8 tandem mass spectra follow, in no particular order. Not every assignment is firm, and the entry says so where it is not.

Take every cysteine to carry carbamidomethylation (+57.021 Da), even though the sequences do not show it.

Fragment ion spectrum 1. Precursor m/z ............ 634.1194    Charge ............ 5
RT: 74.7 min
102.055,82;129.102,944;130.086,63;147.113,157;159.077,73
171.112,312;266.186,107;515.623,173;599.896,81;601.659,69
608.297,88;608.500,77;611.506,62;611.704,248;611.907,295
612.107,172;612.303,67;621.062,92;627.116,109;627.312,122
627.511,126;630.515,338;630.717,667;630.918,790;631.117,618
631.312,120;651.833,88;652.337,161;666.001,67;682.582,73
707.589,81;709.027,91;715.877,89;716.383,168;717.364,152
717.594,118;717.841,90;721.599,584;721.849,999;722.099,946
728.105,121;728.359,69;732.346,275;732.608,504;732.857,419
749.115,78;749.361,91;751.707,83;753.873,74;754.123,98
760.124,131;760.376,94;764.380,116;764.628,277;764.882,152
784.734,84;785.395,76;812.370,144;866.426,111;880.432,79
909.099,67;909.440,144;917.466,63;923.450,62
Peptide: [Acetyl]-LKGTEDEVEKYSESVKEAQEKLEQAEK 90%
What each peak is:
102.055,82 = imm(E);129.102,944 = y1-H2O;130.086,63 = y1-NH3;147.113,157 = y1;159.077,73 = ?
171.112,312 = b3++;266.186,107 = b2-H2O;515.623,173 = ?;599.896,81 = ?;601.659,69 = ?
608.297,88 = ?;608.500,77 = ?;611.506,62 = ?;611.704,248 = ?;611.907,295 = ?
612.107,172 = ?;612.303,67 = ?;621.062,92 = ?;627.116,109 = ?;627.312,122 = ?
627.511,126 = ?;630.515,338 = parent-H2O^5;630.717,667 = parent-NH3^5;630.918,790 = parent-NH3^5 iso1;631.117,618 = parent-NH3^5 iso2
631.312,120 = parent-NH3^5 iso3;651.833,88 = y11++;652.337,161 = ?;666.001,67 = y17+++;682.582,73 = ?
707.589,81 = ?;709.027,91 = ?;715.877,89 = y12++;716.383,168 = ?;717.364,152 = ?
717.594,118 = ?;717.841,90 = ?;721.599,584 = ?;721.849,999 = ?;722.099,946 = ?
728.105,121 = ?;728.359,69 = ?;732.346,275 = ?;732.608,504 = ?;732.857,419 = ?
749.115,78 = ?;749.361,91 = ?;751.707,83 = y19+++;753.873,74 = ?;754.123,98 = ?
760.124,131 = ?;760.376,94 = ?;764.380,116 = ?;764.628,277 = ?;764.882,152 = ?
784.734,84 = y20+++;785.395,76 = ?;812.370,144 = ?;866.426,111 = ?;880.432,79 = ?
909.099,67 = y23+++;909.440,144 = y23+++ iso1;917.466,63 = ?;923.450,62 = ?

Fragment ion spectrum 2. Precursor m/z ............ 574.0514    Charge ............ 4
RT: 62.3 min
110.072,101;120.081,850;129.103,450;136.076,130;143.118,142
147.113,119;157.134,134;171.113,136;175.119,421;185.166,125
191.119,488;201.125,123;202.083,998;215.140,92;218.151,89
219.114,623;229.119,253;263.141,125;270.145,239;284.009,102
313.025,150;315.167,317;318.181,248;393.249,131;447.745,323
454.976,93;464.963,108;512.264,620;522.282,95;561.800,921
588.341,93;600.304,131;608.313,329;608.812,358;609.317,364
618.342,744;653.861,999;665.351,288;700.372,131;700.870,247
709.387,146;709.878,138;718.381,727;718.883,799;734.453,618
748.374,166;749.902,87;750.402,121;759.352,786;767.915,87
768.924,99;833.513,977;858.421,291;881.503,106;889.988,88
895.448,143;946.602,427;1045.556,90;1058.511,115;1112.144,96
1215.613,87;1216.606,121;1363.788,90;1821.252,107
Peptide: KSDLEAN[Deamidated]VEALVEESSFLRR 90%
What each peak is:
110.072,101 = ?;120.081,850 = imm(F);129.103,450 = ?;136.076,130 = ?;143.118,142 = ?
147.113,119 = ?;157.134,134 = ?;171.113,136 = ?;175.119,421 = y1;185.166,125 = ?
191.119,488 = ?;201.125,123 = ?;202.083,998 = ?;215.140,92 = ?;218.151,89 = ?
219.114,623 = ?;229.119,253 = ?;263.141,125 = ?;270.145,239 = ?;284.009,102 = ?
313.025,150 = ?;315.167,317 = ?;318.181,248 = ?;393.249,131 = ?;447.745,323 = y7++
454.976,93 = ?;464.963,108 = ?;512.264,620 = y8++;522.282,95 = ?;561.800,921 = y9++
588.341,93 = ?;600.304,131 = ?;608.313,329 = ?;608.812,358 = ?;609.317,364 = ?
618.342,744 = y10++;653.861,999 = y11++;665.351,288 = ?;700.372,131 = ?;700.870,247 = ?
709.387,146 = ?;709.878,138 = ?;718.381,727 = y12++;718.883,799 = y12++ iso1;734.453,618 = ?
748.374,166 = ?;749.902,87 = ?;750.402,121 = ?;759.352,786 = b7;767.915,87 = y13++
768.924,99 = ?;833.513,977 = ?;858.421,291 = b8;881.503,106 = ?;889.988,88 = ?
895.448,143 = ?;946.602,427 = ?;1045.556,90 = ?;1058.511,115 = b10;1112.144,96 = ?
1215.613,87 = ?;1216.606,121 = ?;1363.788,90 = ?;1821.252,107 = ?

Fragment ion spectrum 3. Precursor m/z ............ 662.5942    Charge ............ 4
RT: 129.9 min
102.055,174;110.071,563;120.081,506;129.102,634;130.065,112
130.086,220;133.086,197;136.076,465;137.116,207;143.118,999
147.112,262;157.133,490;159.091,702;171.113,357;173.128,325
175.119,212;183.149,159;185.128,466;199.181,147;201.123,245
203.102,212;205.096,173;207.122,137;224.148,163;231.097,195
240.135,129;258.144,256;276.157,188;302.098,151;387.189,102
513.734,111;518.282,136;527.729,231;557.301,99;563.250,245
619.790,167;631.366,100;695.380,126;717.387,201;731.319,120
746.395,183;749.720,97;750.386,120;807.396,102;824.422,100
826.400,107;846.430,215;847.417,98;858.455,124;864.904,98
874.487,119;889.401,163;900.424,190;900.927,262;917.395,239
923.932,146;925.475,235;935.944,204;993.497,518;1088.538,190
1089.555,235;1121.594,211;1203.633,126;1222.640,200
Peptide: AVTELGRPAAEYWNSQKDILEEK 90%
What each peak is:
102.055,174 = imm(E);110.071,563 = ?;120.081,506 = ?;129.102,634 = y1-H2O;130.065,112 = ?
130.086,220 = y1-NH3;133.086,197 = ?;136.076,465 = imm(Y);137.116,207 = ?;143.118,999 = a2
147.112,262 = y1;157.133,490 = ?;159.091,702 = imm(W);171.113,357 = b2;173.128,325 = ?
175.119,212 = ?;183.149,159 = ?;185.128,466 = ?;199.181,147 = ?;201.123,245 = ?
203.102,212 = y3++;205.096,173 = ?;207.122,137 = ?;224.148,163 = ?;231.097,195 = ?
240.135,129 = int. PAA;258.144,256 = y2-H2O;276.157,188 = y2;302.098,151 = ?;387.189,102 = y3-H2O
513.734,111 = ?;518.282,136 = y4;527.729,231 = ?;557.301,99 = ?;563.250,245 = ?
619.790,167 = ?;631.366,100 = y5;695.380,126 = ?;717.387,201 = ?;731.319,120 = ?
746.395,183 = y6;749.720,97 = y19+++;750.386,120 = ?;807.396,102 = ?;824.422,100 = ?
826.400,107 = ?;846.430,215 = ?;847.417,98 = ?;858.455,124 = ?;864.904,98 = ?
874.487,119 = y7;889.401,163 = ?;900.424,190 = ?;900.927,262 = ?;917.395,239 = ?
923.932,146 = ?;925.475,235 = ?;935.944,204 = ?;993.497,518 = ?;1088.538,190 = ?
1089.555,235 = ?;1121.594,211 = ?;1203.633,126 = y10;1222.640,200 = ?

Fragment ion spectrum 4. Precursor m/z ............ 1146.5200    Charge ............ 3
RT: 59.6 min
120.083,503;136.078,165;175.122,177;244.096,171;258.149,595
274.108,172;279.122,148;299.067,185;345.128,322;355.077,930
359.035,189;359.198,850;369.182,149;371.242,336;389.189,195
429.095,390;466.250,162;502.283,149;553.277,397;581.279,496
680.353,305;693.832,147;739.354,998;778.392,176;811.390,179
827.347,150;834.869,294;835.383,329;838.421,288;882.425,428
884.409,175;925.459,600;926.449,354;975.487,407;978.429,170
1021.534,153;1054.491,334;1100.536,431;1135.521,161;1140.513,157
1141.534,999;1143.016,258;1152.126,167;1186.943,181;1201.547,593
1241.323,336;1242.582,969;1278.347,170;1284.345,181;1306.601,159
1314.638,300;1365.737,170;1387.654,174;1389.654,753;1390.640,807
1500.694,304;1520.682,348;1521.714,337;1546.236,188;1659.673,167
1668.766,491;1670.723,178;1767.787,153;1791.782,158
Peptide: [Carbamyl]-NGQLN[Deamidated]GFHEAFIEEGTFLFTSESVGEGHPDK 40%; [Carbamyl]-N[Deamidated]GQLNGFHEAFIEEGTFLFTSESVGEGHPDK 10%; [Carbamyl]-NGQLNGFHEAFIEEGTFLFTSESVGEGHPDK selected as M+1 5%; anything else 45%
What each peak is under the best match:
120.083,503 = imm(F);136.078,165 = ?;175.122,177 = ?;244.096,171 = int. GEG;258.149,595 = ?
274.108,172 = ?;279.122,148 = ?;299.067,185 = ?;345.128,322 = ?;355.077,930 = ?
359.035,189 = ?;359.198,850 = y3;369.182,149 = ?;371.242,336 = ?;389.189,195 = ?
429.095,390 = ?;466.250,162 = ?;502.283,149 = ?;553.277,397 = y5;581.279,496 = ?
680.353,305 = ?;693.832,147 = ?;739.354,998 = y7;778.392,176 = ?;811.390,179 = ?
827.347,150 = ?;834.869,294 = ?;835.383,329 = b15-H2O++;838.421,288 = y8;882.425,428 = ?
884.409,175 = ?;925.459,600 = y9;926.449,354 = ?;975.487,407 = ?;978.429,170 = ?
1021.534,153 = ?;1054.491,334 = y10;1100.536,431 = ?;1135.521,161 = ?;1140.513,157 = ?
1141.534,999 = y11;1143.016,258 = ?;1152.126,167 = ?;1186.943,181 = ?;1201.547,593 = ?
1241.323,336 = ?;1242.582,969 = y12;1278.347,170 = ?;1284.345,181 = ?;1306.601,159 = ?
1314.638,300 = ?;1365.737,170 = ?;1387.654,174 = ?;1389.654,753 = y13;1390.640,807 = ?
1500.694,304 = ?;1520.682,348 = ?;1521.714,337 = ?;1546.236,188 = ?;1659.673,167 = ?
1668.766,491 = ?;1670.723,178 = ?;1767.787,153 = ?;1791.782,158 = ?

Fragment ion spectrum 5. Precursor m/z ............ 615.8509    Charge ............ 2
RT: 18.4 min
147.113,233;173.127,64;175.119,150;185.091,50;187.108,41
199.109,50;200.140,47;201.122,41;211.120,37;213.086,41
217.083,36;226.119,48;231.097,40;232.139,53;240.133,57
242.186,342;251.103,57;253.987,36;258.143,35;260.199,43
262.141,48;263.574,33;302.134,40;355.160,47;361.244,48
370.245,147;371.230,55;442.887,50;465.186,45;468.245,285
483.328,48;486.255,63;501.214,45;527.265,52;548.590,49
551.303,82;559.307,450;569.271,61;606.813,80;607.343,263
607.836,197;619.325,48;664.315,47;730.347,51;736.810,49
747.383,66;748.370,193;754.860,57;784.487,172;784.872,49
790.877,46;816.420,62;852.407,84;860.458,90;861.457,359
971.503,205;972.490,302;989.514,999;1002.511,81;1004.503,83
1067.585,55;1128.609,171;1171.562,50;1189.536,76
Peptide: LKQIEEQ[Deamidated]TIK 99%
What each peak is:
147.113,233 = y1;173.127,64 = ?;175.119,150 = ?;185.091,50 = ?;187.108,41 = ?
199.109,50 = ?;200.140,47 = ?;201.122,41 = ?;211.120,37 = ?;213.086,41 = int. Q[Deamidated]T-H2O
217.083,36 = ?;226.119,48 = ?;231.097,40 = int. Q[Deamidated]T;232.139,53 = ?;240.133,57 = ?
242.186,342 = b2;251.103,57 = ?;253.987,36 = ?;258.143,35 = ?;260.199,43 = y2
262.141,48 = ?;263.574,33 = ?;302.134,40 = ?;355.160,47 = ?;361.244,48 = y3
370.245,147 = b3;371.230,55 = ?;442.887,50 = ?;465.186,45 = ?;468.245,285 = ?
483.328,48 = b4;486.255,63 = b8++;501.214,45 = ?;527.265,52 = ?;548.590,49 = ?
551.303,82 = ?;559.307,450 = y9++;569.271,61 = ?;606.813,80 = ?;607.343,263 = parent-NH3++
607.836,197 = ?;619.325,48 = y5;664.315,47 = ?;730.347,51 = ?;736.810,49 = ?
747.383,66 = ?;748.370,193 = y6;754.860,57 = ?;784.487,172 = ?;784.872,49 = ?
790.877,46 = ?;816.420,62 = ?;852.407,84 = ?;860.458,90 = ?;861.457,359 = y7
971.503,205 = b8;972.490,302 = y8-NH3;989.514,999 = y8;1002.511,81 = ?;1004.503,83 = ?
1067.585,55 = ?;1128.609,171 = ?;1171.562,50 = ?;1189.536,76 = ?

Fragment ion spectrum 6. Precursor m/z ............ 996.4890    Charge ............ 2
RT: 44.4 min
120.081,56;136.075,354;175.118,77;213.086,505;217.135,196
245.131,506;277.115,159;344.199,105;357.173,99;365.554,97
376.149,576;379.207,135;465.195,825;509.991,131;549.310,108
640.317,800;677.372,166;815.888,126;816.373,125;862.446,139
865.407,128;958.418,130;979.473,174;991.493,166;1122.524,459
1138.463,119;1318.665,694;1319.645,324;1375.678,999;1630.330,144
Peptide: MLVSGQGPVMENAQGLGFR selected as M+1 55%; MLVSGQ[Deamidated]GPVMENAQGLGFR 30%
The extra dalton could be deamidation or an isotope peak.
What each peak is under the best match:
120.081,56 = imm(F);136.075,354 = ?;175.118,77 = y1;213.086,505 = ?;217.135,196 = a2
245.131,506 = b2;277.115,159 = ?;344.199,105 = b3;357.173,99 = ?;365.554,97 = ?
376.149,576 = ?;379.207,135 = y3;465.195,825 = ?;509.991,131 = ?;549.310,108 = y5
640.317,800 = ?;677.372,166 = y6;815.888,126 = y16-NH3++;816.373,125 = ?;862.446,139 = y8
865.407,128 = y17-NH3++;958.418,130 = ?;979.473,174 = ?;991.493,166 = y9;1122.524,459 = y10
1138.463,119 = ?;1318.665,694 = y12;1319.645,324 = ?;1375.678,999 = y13;1630.330,144 = ?

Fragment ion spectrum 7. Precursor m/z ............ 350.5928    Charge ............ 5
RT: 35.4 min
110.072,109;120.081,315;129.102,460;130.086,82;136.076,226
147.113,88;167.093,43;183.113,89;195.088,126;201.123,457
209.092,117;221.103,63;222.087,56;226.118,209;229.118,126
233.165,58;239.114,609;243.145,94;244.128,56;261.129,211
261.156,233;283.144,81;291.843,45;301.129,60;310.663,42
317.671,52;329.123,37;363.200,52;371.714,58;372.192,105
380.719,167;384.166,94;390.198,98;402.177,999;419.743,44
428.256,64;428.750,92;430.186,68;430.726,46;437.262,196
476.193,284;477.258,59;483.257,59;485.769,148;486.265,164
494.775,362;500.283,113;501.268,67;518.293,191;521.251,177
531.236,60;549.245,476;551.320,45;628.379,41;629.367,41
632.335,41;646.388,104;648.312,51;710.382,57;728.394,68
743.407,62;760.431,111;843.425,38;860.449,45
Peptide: VTHYFIDLNKKENK 99%
What each peak is:
110.072,109 = imm(H);120.081,315 = imm(F);129.102,460 = y1-H2O;130.086,82 = y1-NH3;136.076,226 = imm(Y)
147.113,88 = y1;167.093,43 = ?;183.113,89 = b2-H2O;195.088,126 = ?;201.123,457 = b2
209.092,117 = ?;221.103,63 = int. TH-H2O;222.087,56 = ?;226.118,209 = ?;229.118,126 = int. ID
233.165,58 = ?;239.114,609 = int. TH;243.145,94 = y2-H2O;244.128,56 = y2-NH3;261.129,211 = ?
261.156,233 = y2;283.144,81 = ?;291.843,45 = y7+++;301.129,60 = int. HY;310.663,42 = ?
317.671,52 = ?;329.123,37 = ?;363.200,52 = ?;371.714,58 = y6-H2O++;372.192,105 = y3-H2O
380.719,167 = y6++;384.166,94 = int. THY-H2O;390.198,98 = y3;402.177,999 = int. THY;419.743,44 = ?
428.256,64 = y7-H2O++;428.750,92 = y7-NH3++;430.186,68 = ?;430.726,46 = ?;437.262,196 = y7++
476.193,284 = ?;477.258,59 = ?;483.257,59 = ?;485.769,148 = y8-H2O++;486.265,164 = y8-NH3++
494.775,362 = y8++;500.283,113 = y4-H2O;501.268,67 = y4-NH3;518.293,191 = y4;521.251,177 = ?
531.236,60 = ?;549.245,476 = int. THYF;551.320,45 = y9++;628.379,41 = y5-H2O;629.367,41 = y5-NH3
632.335,41 = ?;646.388,104 = y5;648.312,51 = b5;710.382,57 = ?;728.394,68 = ?
743.407,62 = y6-NH3;760.431,111 = y6;843.425,38 = ?;860.449,45 = ?

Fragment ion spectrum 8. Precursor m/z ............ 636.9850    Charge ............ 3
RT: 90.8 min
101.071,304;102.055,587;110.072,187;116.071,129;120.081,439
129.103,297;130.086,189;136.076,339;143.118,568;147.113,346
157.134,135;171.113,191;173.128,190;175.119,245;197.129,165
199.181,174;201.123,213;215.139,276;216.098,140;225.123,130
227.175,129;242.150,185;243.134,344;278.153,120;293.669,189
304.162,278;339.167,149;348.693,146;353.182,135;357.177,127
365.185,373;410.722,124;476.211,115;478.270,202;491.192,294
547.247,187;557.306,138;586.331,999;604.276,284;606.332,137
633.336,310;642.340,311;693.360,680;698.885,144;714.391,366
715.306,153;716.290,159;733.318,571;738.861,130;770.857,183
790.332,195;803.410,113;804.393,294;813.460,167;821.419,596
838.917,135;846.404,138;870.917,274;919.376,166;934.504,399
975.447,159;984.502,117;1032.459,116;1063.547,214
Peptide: TM[Oxidation]QNLEIELQSQLSMK 90%
What each peak is:
101.071,304 = imm(Q);102.055,587 = imm(E);110.072,187 = ?;116.071,129 = ?;120.081,439 = ?
129.103,297 = y1-H2O;130.086,189 = y1-NH3;136.076,339 = ?;143.118,568 = ?;147.113,346 = y1
157.134,135 = ?;171.113,191 = ?;173.128,190 = ?;175.119,245 = ?;197.129,165 = ?
199.181,174 = ?;201.123,213 = ?;215.139,276 = ?;216.098,140 = ?;225.123,130 = ?
227.175,129 = ?;242.150,185 = ?;243.134,344 = ?;278.153,120 = y2;293.669,189 = ?
304.162,278 = ?;339.167,149 = int. NLE-H2O;348.693,146 = ?;353.182,135 = ?;357.177,127 = int. NLE
365.185,373 = y3;410.722,124 = ?;476.211,115 = ?;478.270,202 = y4;491.192,294 = b4
547.247,187 = ?;557.306,138 = ?;586.331,999 = ?;604.276,284 = b5;606.332,137 = y5
633.336,310 = ?;642.340,311 = ?;693.360,680 = y6;698.885,144 = ?;714.391,366 = ?
715.306,153 = b6-H2O;716.290,159 = b6-NH3;733.318,571 = b6;738.861,130 = ?;770.857,183 = ?
790.332,195 = ?;803.410,113 = y7-H2O;804.393,294 = y7-NH3;813.460,167 = ?;821.419,596 = y7
838.917,135 = ?;846.404,138 = b7;870.917,274 = ?;919.376,166 = ?;934.504,399 = y8
975.447,159 = b8;984.502,117 = ?;1032.459,116 = ?;1063.547,214 = y9

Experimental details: Organism of origin: Homo sapiens. The peptides come from proteins digested with trypsin. Ion dissociation was performed by HCD.